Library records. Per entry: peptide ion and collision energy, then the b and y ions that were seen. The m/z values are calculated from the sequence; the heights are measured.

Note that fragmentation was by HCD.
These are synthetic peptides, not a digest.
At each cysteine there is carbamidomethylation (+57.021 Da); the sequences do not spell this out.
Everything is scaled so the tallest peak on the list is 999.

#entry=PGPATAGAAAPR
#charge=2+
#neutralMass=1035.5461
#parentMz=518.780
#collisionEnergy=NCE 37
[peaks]
	714.39	999 "y8"
	542.30	950 "y6"
	613.34	896 "y7"
	155.08	662 "b2"
	939.50	611 "y11"
	785.43	529 "y9"
	175.12	509 "y1"
	323.17	293 "b4"
	882.48	273 "y10"
	252.13	261 "b3"
	441.74	256 "y10^2+"
	414.25	218 "y4"
	485.28	94 "y5"
	272.17	93 "y2"
END

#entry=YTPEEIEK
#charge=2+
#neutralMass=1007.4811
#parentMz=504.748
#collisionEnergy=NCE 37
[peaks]
	744.38	999 "y6"
	372.69	644 "y6^2+"
	647.32	396 "y5"
	518.28	369 "y4"
	389.24	329 "y3"
	147.11	301 "y1"
	265.12	266 "b2"
	276.16	248 "y2"
	845.43	53 "y7"
	423.22	49 "y7^2+"
END

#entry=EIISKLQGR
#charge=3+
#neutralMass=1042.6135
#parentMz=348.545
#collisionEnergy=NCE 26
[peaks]
	344.71	999 "y6^2+"
	401.25	541 "y7^2+"
	473.28	471 "y4"
	301.19	219 "y5^2+"
	688.41	177 "y6"
	360.20	169 "y3"
	601.38	112 "y5"
	232.14	56 "y2"
	243.13	27 "b2"
	175.12	22 "y1"
	457.79	12 "y8^2+"
	237.15	8 "y4^2+"
END

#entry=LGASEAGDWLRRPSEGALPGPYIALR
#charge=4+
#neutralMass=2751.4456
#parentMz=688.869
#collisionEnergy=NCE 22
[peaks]
	443.76	999 "y8^2+"
	933.98	711 "b18^2+"
	366.72	304 "y6^2+"
	622.99	228 "b18^3+"
	880.46	222 "y25^3+"
	1011.01	195 "b20^2+"
	877.43	194 "b17^2+"
	886.51	160 "y8"
	861.45	147 "y24^3+"
	674.34	133 "b20^3+"
	500.30	117 "y9^2+"
	732.44	117 "y6"
	789.46	112 "y7"
	837.77	102 "y23^3+"
	171.11	89 "b2"
	472.32	85 "y4"
	359.24	79 "y3"
	635.39	60 "y5"
	585.29	56 "b17^3+"
	765.75	52 "y21^3+"
	808.76	44 "y22^3+"
	242.15	32 "b3"
	1141.07	26 "b22^2+"
	742.07	26 "y20^3+"
	655.34	25 "b19^3+"
	813.41	23 "b15^2+"
	705.37	21 "b13^2+"
	288.20	20 "y2"
	175.12	19 "y1"
	586.28	13 "b7"
	458.22	12 "b5"
	329.18	9 "b4"
	529.26	9 "b6"
END

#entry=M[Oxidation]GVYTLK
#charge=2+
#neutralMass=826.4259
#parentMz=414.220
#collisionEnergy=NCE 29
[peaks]
	147.11	999 "y1"
	524.31	990 "y4"
	680.40	563 "y6"
	361.24	484 "y3"
	260.20	465 "y2"
	304.13	302 "b3"
	623.38	215 "y5"
	205.06	204 "b2"
	262.66	40 "y4^2+"
	467.20	35 "b4"
	312.19	20 "y5^2+"
END

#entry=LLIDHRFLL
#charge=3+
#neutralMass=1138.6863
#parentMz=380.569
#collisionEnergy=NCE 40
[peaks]
	685.41	999 "y5"
	800.44	230 "y6"
	548.36	143 "y4"
	132.10	94 "y1"
	343.21	50 "y5^2+"
END

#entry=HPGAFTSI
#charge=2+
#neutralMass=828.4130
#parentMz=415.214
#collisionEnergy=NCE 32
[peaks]
	235.12	999 "b2"
	132.10	876 "y1"
	219.13	620 "y2"
	363.18	436 "b4"
	110.07	343 "immonium H"
	510.25	327 "b5"
	611.29	127 "b6"
	698.33	112 "b7"
	292.14	63 "b3"
END

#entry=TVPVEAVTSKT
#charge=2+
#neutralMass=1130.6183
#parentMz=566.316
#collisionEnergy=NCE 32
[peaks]
	466.26	999 "y9^2+"
	931.51	534 "y9"
	735.39	471 "y7"
	201.12	246 "b2"
	834.46	166 "y8"
	436.24	163 "y4"
	606.35	150 "y6"
	597.32	116 "b6"
	535.31	91 "y5"
	248.16	70 "y2"
	335.19	59 "y3"
	120.07	50 "y1"
	298.18	19 "b3"
	417.73	9 "y8^2+"
	515.79	8 "y10^2+"
	506.79	3 "b10^2+"
END

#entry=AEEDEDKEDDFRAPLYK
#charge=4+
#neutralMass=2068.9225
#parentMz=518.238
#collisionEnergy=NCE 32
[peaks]
	447.76	999 "y7^2+"
	201.09	224 "b2"
	147.11	224 "y1"
	623.95	183 "y15^3+"
	310.18	140 "y2"
	627.31	104 "y10^2+"
	580.94	99 "y14^3+"
	666.97	89 "y16^3+"
	748.87	78 "y12^2+"
	505.28	65 "y8^2+"
	691.36	64 "y11^2+"
	870.91	59 "y14^2+"
	813.39	46 "y13^2+"
	562.79	43 "y9^2+"
	499.58	32 "y12^3+"
	542.60	27 "y13^3+"
	520.31	25 "y4"
	591.35	21 "y5"
	461.24	16 "y11^3+"
	894.52	14 "y7"
	330.13	9 "b3"
	423.26	8 "y3"
	775.82	8 "b13^2+"
	445.16	7 "b4"
	1124.57	7 "y9"
	1253.62	6 "y10"
	935.43	6 "y15^2+"
	1009.55	6 "y8"
	880.88	4 "b15^2+"
	747.45	4 "y6"
	824.34	3 "b14^2+"
	260.66	3 "y4^2+"
	337.19	3 "y8^3+"
END

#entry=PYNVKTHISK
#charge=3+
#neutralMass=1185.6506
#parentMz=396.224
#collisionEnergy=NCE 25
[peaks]
	545.31	999 "y9^2+"
	463.77	559 "y8^2+"
	585.34	243 "y5"
	375.17	230 "b3"
	234.14	211 "y2"
	261.12	169 "b2"
	713.43	144 "y6"
	147.11	141 "y1"
	420.72	129 "b7^2+"
	293.17	127 "y5^2+"
	347.23	124 "y3"
	520.78	105 "b9^2+"
	477.26	105 "b8^2+"
	484.29	93 "y4"
	474.23	90 "b4"
	242.65	77 "y4^2+"
	352.19	77 "b6^2+"
	406.75	69 "y7^2+"
	812.50	54 "y7"
	357.22	37 "y6^2+"
	840.44	32 "b7"
	602.33	27 "b5"
END